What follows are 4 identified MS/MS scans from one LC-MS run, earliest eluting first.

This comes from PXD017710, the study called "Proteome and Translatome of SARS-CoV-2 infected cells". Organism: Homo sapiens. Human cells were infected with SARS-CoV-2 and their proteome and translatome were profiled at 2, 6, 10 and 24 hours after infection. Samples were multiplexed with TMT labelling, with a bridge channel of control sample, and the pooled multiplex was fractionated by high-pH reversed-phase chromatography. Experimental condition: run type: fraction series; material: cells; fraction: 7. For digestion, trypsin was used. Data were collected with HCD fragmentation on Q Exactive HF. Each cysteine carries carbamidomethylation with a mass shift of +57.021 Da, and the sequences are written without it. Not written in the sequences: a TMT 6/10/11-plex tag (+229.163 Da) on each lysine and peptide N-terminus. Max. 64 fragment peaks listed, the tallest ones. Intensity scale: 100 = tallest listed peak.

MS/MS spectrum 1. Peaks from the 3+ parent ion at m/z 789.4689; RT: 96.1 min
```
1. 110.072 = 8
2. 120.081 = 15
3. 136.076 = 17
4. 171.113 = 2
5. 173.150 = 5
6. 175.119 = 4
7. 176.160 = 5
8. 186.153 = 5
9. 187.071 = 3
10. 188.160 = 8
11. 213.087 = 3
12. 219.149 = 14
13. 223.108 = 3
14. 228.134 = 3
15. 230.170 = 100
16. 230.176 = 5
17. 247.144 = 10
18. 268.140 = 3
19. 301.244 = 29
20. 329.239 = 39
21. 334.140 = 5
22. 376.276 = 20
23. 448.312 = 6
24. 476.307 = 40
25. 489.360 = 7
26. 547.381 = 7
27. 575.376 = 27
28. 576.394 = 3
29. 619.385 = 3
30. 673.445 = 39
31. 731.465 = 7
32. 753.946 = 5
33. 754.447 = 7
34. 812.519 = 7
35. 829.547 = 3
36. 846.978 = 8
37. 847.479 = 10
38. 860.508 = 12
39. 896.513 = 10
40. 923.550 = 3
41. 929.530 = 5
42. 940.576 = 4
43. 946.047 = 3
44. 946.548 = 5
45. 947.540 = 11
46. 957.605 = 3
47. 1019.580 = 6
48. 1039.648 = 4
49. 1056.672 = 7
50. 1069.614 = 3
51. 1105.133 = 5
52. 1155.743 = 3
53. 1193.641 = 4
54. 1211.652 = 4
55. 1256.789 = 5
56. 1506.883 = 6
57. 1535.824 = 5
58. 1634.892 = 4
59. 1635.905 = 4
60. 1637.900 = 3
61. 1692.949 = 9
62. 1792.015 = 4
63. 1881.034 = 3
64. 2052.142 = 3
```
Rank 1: VFVVGESYTVVQRPSLK
Est. probability: 99%
Elemental formula: C104[13C]8H182N24[15N]2O29; Calculated monoisotopic mass: 2365.3775 Da; Precursor error: +3.1 ppm; Protein match: Inositol-tetrakisphosphate 1-kinase (ITPK1, Q13572); Position in protein: 200-216; Neutral mass: 2365.385 Da
What each peak is:
```
1. 110.072 = 8 <n/a>
2. 120.081 = 15 <imm F>
3. 136.076 = 17 <imm Y>
4. 171.113 = 2 <n/a>
5. 173.150 = 5 <n/a>
6. 175.119 = 4 <n/a>
7. 176.160 = 5 <n/a>
8. 186.153 = 5 <n/a>
9. 187.071 = 3 <internal-GE>
10. 188.160 = 8 <n/a>
11. 213.087 = 3 <n/a>
12. 219.149 = 14 <internal-FV-CO>
13. 223.108 = 3 <n/a>
14. 228.134 = 3 <internal-VQ>
15. 230.170 = 100 <intact tag>
16. 230.176 = 5 <n/a>
17. 247.144 = 10 <internal-FV>
18. 268.140 = 3 <n/a>
19. 301.244 = 29 <a1>
20. 329.239 = 39 <b1>
21. 334.140 = 5 <n/a>
22. 376.276 = 20 <y1>
23. 448.312 = 6 <a2>
24. 476.307 = 40 <b2>
25. 489.360 = 7 <y2>
26. 547.381 = 7 <a3>
27. 575.376 = 27 <b3>
28. 576.394 = 3 <y3>
29. 619.385 = 3 <n/a>
30. 673.445 = 39 <y4>
31. 731.465 = 7 <b5>
32. 753.946 = 5 <y11^2>
33. 754.447 = 7 <y11^2 isotope>
34. 812.519 = 7 <y5-NH3>
35. 829.547 = 3 <y5>
36. 846.978 = 8 <y13^2>
37. 847.479 = 10 <b13^2>
38. 860.508 = 12 <b6>
39. 896.513 = 10 <y14^2>
40. 923.550 = 3 <n/a>
41. 929.530 = 5 <b7-H2O>
42. 940.576 = 4 <y6-NH3>
43. 946.047 = 3 <y15^2>
44. 946.548 = 5 <y15^2 isotope>
45. 947.540 = 11 <b7>
46. 957.605 = 3 <y6>
47. 1019.580 = 6 <y16^2>
48. 1039.648 = 4 <y7-NH3>
49. 1056.672 = 7 <y7>
50. 1069.614 = 3 <n/a>
51. 1105.133 = 5 <n/a>
52. 1155.743 = 3 <y8>
53. 1193.641 = 4 <b9-H2O>
54. 1211.652 = 4 <b9>
55. 1256.789 = 5 <y9>
56. 1506.883 = 6 <y11>
57. 1535.824 = 5 <n/a>
58. 1634.892 = 4 <n/a>
59. 1635.905 = 4 <n/a>
60. 1637.900 = 3 <n/a>
61. 1692.949 = 9 <y13>
62. 1792.015 = 4 <y14>
63. 1881.034 = 3 <n/a>
64. 2052.142 = 3 <n/a>
```

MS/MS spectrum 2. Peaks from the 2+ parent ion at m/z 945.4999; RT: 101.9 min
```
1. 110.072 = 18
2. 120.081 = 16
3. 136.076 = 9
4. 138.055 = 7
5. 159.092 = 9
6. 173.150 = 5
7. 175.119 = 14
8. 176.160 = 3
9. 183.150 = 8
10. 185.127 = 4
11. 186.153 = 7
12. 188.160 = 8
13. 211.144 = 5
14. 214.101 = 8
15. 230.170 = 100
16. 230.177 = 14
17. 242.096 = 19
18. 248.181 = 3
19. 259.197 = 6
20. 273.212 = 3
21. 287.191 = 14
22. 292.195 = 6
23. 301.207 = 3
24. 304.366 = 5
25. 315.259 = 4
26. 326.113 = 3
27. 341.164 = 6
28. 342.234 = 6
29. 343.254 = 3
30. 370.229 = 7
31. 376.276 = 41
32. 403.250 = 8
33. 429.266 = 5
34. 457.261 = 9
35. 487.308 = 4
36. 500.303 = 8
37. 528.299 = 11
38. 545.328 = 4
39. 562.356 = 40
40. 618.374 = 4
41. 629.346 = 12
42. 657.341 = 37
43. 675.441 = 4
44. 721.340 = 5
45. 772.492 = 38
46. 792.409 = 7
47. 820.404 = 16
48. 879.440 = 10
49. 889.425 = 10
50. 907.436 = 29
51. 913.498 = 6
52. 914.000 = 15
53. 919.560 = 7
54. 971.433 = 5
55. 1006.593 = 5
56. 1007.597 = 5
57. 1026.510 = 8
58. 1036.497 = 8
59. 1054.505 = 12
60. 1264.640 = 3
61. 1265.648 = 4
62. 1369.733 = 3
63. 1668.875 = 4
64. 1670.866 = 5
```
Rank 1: GM[Oxidation]SAEYSFPIWK
Est. probability: 99%
Elemental formula: C83[13C]8H134N16[15N]2O23S; Calculated monoisotopic mass: 1888.9799 Da; Precursor error: +2.8 ppm; Protein match: Sorting and assembly machinery component 50 homolog (SAMM50, Q9Y512); Position in protein: 210-221; Neutral mass: 1888.985 Da
What each peak is:
```
1. 110.072 = 18 <n/a>
2. 120.081 = 16 <imm F>
3. 136.076 = 9 <imm Y>
4. 138.055 = 7 <n/a>
5. 159.092 = 9 <imm W>
6. 173.150 = 5 <n/a>
7. 175.119 = 14 <n/a>
8. 176.160 = 3 <n/a>
9. 183.150 = 8 <n/a>
10. 185.127 = 4 <n/a>
11. 186.153 = 7 <n/a>
12. 188.160 = 8 <n/a>
13. 211.144 = 5 <n/a>
14. 214.101 = 8 <n/a>
15. 230.170 = 100 <intact tag>
16. 230.177 = 14 <n/a>
17. 242.096 = 19 <n/a>
18. 248.181 = 3 <n/a>
19. 259.197 = 6 <a1>
20. 273.212 = 3 <n/a>
21. 287.191 = 14 <b1>
22. 292.195 = 6 <n/a>
23. 301.207 = 3 <n/a>
24. 304.366 = 5 <n/a>
25. 315.259 = 4 <n/a>
26. 326.113 = 3 <n/a>
27. 341.164 = 6 <n/a>
28. 342.234 = 6 <n/a>
29. 343.254 = 3 <n/a>
30. 370.229 = 7 <b2-CH4SO>
31. 376.276 = 41 <y1>
32. 403.250 = 8 <n/a>
33. 429.266 = 5 <n/a>
34. 457.261 = 9 <b3-CH4SO>
35. 487.308 = 4 <n/a>
36. 500.303 = 8 <n/a>
37. 528.299 = 11 <b4-CH4SO>
38. 545.328 = 4 <y2-NH3>
39. 562.356 = 40 <y2>
40. 618.374 = 4 <n/a>
41. 629.346 = 12 <n/a>
42. 657.341 = 37 <b5-CH4SO>
43. 675.441 = 4 <y3>
44. 721.340 = 5 <b5>
45. 772.492 = 38 <y4>
46. 792.409 = 7 <n/a>
47. 820.404 = 16 <b6-CH4SO>
48. 879.440 = 10 <n/a>
49. 889.425 = 10 <n/a>
50. 907.436 = 29 <b7-CH4SO>
51. 913.498 = 6 <prec-CH4SO^2>
52. 914.000 = 15 <n/a>
53. 919.560 = 7 <y5>
54. 971.433 = 5 <b7>
55. 1006.593 = 5 <y6>
56. 1007.597 = 5 <y6 isotope>
57. 1026.510 = 8 <n/a>
58. 1036.497 = 8 <n/a>
59. 1054.505 = 12 <b8-CH4SO>
60. 1264.640 = 3 <b10-CH4SO>
61. 1265.648 = 4 <b10-CH4SO isotope>
62. 1369.733 = 3 <y9>
63. 1668.875 = 4 <n/a>
64. 1670.866 = 5 <n/a>
```

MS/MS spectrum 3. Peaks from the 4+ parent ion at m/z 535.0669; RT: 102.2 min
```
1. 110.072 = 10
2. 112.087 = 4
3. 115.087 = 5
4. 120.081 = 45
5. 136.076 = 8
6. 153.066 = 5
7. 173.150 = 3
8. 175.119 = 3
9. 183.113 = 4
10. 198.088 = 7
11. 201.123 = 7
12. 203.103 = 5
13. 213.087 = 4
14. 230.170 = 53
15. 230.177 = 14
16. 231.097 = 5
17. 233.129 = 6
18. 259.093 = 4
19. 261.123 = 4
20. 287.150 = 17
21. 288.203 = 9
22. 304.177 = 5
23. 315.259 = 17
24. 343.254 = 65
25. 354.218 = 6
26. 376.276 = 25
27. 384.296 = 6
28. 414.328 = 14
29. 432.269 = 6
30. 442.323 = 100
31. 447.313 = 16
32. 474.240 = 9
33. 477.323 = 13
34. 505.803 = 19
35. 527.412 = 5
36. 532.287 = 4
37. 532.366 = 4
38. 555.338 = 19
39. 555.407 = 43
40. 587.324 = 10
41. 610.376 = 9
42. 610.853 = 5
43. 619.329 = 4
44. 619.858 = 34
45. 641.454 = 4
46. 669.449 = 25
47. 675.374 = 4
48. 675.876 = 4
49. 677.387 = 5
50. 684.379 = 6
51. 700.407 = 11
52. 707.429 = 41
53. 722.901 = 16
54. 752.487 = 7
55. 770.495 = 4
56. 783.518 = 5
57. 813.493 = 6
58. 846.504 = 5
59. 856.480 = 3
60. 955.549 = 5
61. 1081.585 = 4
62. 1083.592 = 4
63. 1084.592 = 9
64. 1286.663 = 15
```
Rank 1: LVINTEEVFRPYAK
Est. probability: 99%
Elemental formula: C94[13C]8H163N21[15N]2O26; Calculated monoisotopic mass: 2136.2349 Da; Precursor error: +1.7 ppm; Protein match: DNA-dependent protein kinase catalytic subunit (PRKDC, P78527); Position in protein: 2149-2162; Neutral mass: 2136.238 Da
What each peak is:
```
1. 110.072 = 10 <n/a>
2. 112.087 = 4 <imm R-NH3>
3. 115.087 = 5 <n/a>
4. 120.081 = 45 <imm F>
5. 136.076 = 8 <imm Y>
6. 153.066 = 5 <n/a>
7. 173.150 = 3 <n/a>
8. 175.119 = 3 <n/a>
9. 183.113 = 4 <n/a>
10. 198.088 = 7 <n/a>
11. 201.123 = 7 <n/a>
12. 203.103 = 5 <internal-TE-CO>
13. 213.087 = 4 <internal-TE-H2O>
14. 230.170 = 53 <intact tag>
15. 230.177 = 14 <n/a>
16. 231.097 = 5 <internal-TE>
17. 233.129 = 6 <internal-PY-CO>
18. 259.093 = 4 <internal-EE>
19. 261.123 = 4 <internal-PY>
20. 287.150 = 17 <n/a>
21. 288.203 = 9 <n/a>
22. 304.177 = 5 <internal-FR>
23. 315.259 = 17 <a1>
24. 343.254 = 65 <b1>
25. 354.218 = 6 <y4^2>
26. 376.276 = 25 <y1>
27. 384.296 = 6 <n/a>
28. 414.328 = 14 <a2>
29. 432.269 = 6 <y5^2>
30. 442.323 = 100 <b2>
31. 447.313 = 16 <y2>
32. 474.240 = 9 <n/a>
33. 477.323 = 13 <n/a>
34. 505.803 = 19 <y6^2>
35. 527.412 = 5 <a3>
36. 532.287 = 4 <internal-EVFR>
37. 532.366 = 4 <n/a>
38. 555.338 = 19 <y7^2>
39. 555.407 = 43 <b3>
40. 587.324 = 10 <n/a>
41. 610.376 = 9 <y3>
42. 610.853 = 5 <y8-H2O^2>
43. 619.329 = 4 <n/a>
44. 619.858 = 34 <y8^2>
45. 641.454 = 4 <a4>
46. 669.449 = 25 <b4>
47. 675.374 = 4 <y9-H2O^2>
48. 675.876 = 4 <y9-H2O^2 isotope>
49. 677.387 = 5 <n/a>
50. 684.379 = 6 <y9^2>
51. 700.407 = 11 <n/a>
52. 707.429 = 41 <y4>
53. 722.901 = 16 <n/a>
54. 752.487 = 7 <b5-H2O>
55. 770.495 = 4 <b5>
56. 783.518 = 5 <n/a>
57. 813.493 = 6 <n/a>
58. 846.504 = 5 <y5-NH3>
59. 856.480 = 3 <n/a>
60. 955.549 = 5 <n/a>
61. 1081.585 = 4 <n/a>
62. 1083.592 = 4 <n/a>
63. 1084.592 = 9 <n/a>
64. 1286.663 = 15 <n/a>
```

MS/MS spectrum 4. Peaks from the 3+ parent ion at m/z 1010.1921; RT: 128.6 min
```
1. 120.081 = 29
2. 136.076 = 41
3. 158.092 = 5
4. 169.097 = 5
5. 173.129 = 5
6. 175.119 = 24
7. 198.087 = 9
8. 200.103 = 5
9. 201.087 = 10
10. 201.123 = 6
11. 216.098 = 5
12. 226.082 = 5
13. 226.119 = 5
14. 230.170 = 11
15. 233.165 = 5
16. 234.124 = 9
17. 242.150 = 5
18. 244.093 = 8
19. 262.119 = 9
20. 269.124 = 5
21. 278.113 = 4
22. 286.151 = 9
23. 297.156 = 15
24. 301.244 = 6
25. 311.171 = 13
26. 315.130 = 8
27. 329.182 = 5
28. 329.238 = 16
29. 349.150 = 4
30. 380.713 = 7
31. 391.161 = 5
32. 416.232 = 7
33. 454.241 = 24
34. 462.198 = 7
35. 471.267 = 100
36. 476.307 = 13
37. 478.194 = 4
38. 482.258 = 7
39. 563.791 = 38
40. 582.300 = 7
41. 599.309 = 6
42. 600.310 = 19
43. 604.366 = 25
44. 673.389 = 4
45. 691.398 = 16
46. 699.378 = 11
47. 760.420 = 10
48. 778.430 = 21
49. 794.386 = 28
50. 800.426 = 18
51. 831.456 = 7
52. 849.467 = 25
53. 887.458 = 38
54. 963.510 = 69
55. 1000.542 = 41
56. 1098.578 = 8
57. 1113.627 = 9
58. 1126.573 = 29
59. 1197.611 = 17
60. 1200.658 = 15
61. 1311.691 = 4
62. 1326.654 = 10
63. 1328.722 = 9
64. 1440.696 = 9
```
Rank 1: VFQSSANYAENFIQSIISTVEPAQR
Est. probability: 99%
Elemental formula: C132[13C]4H211N34[15N]O43; Calculated monoisotopic mass: 3027.5505 Da; Precursor error: +1.3 ppm; Protein match: Phosphoglucomutase-1 (PGM1, P36871); Position in protein: 28-52; Neutral mass: 3027.554 Da
What each peak is:
```
1. 120.081 = 29 <imm F>
2. 136.076 = 41 <imm Y>
3. 158.092 = 5 <y1-NH3>
4. 169.097 = 5 <internal-PA>
5. 173.129 = 5 <internal-SI-CO>
6. 175.119 = 24 <y1>
7. 198.087 = 9 <internal-QS-H2O>
8. 200.103 = 5 <internal-AQ>
9. 201.087 = 10 <internal-AE>
10. 201.123 = 6 <internal-SI>
11. 216.098 = 5 <internal-QS>
12. 226.082 = 5 <internal-EN-H2O>
13. 226.119 = 5 <n/a>
14. 230.170 = 11 <intact tag>
15. 233.165 = 5 <n/a>
16. 234.124 = 9 <internal-NF-CO>
17. 242.150 = 5 <internal-IQ>
18. 244.093 = 8 <internal-EN>
19. 262.119 = 9 <internal-NF>
20. 269.124 = 5 <n/a>
21. 278.113 = 4 <internal-NY>
22. 286.151 = 9 <y2-NH3>
23. 297.156 = 15 <internal-PAQ>
24. 301.244 = 6 <a1>
25. 311.171 = 13 <internal-IQS-H2O>
26. 315.130 = 8 <internal-AEN>
27. 329.182 = 5 <internal-IQS>
28. 329.238 = 16 <b1>
29. 349.150 = 4 <internal-ANY>
30. 380.713 = 7 <n/a>
31. 391.161 = 5 <internal-ENF>
32. 416.232 = 7 <n/a>
33. 454.241 = 24 <y4-NH3>
34. 462.198 = 7 <internal-AENF>
35. 471.267 = 100 <y4>
36. 476.307 = 13 <b2>
37. 478.194 = 4 <internal-NYAE>
38. 482.258 = 7 <n/a>
39. 563.791 = 38 <n/a>
40. 582.300 = 7 <y5-H2O>
41. 599.309 = 6 <n/a>
42. 600.310 = 19 <y5>
43. 604.366 = 25 <b3>
44. 673.389 = 4 <b4-H2O>
45. 691.398 = 16 <b4>
46. 699.378 = 11 <y6>
47. 760.420 = 10 <b5-H2O>
48. 778.430 = 21 <b5>
49. 794.386 = 28 <n/a>
50. 800.426 = 18 <y7>
51. 831.456 = 7 <b6-H2O>
52. 849.467 = 25 <b6>
53. 887.458 = 38 <y8>
54. 963.510 = 69 <b7>
55. 1000.542 = 41 <y9>
56. 1098.578 = 8 <a8>
57. 1113.627 = 9 <y10>
58. 1126.573 = 29 <b8>
59. 1197.611 = 17 <b9>
60. 1200.658 = 15 <y11>
61. 1311.691 = 4 <y12-NH3>
62. 1326.654 = 10 <b10>
63. 1328.722 = 9 <y12>
64. 1440.696 = 9 <b11>
```